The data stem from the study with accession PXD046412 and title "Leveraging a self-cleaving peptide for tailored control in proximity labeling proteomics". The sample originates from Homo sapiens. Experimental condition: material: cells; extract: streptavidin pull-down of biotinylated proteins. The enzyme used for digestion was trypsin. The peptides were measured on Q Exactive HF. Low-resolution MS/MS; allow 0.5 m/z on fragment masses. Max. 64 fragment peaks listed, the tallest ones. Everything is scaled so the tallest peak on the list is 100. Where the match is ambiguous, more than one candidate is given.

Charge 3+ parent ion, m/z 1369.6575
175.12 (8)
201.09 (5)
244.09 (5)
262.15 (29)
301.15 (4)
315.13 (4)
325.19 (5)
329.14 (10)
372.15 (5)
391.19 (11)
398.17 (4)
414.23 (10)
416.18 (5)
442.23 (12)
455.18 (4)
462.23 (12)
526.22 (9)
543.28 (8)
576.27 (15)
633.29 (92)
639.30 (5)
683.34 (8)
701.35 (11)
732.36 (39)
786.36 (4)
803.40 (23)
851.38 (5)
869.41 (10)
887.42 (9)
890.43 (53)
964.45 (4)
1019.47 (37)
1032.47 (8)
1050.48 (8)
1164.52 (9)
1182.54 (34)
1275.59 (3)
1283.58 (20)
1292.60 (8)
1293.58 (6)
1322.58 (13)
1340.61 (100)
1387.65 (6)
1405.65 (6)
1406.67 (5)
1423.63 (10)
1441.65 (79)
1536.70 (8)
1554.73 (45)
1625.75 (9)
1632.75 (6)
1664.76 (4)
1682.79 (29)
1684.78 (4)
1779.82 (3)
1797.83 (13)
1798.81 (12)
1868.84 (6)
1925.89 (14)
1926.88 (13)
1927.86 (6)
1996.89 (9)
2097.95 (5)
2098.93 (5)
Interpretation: not identified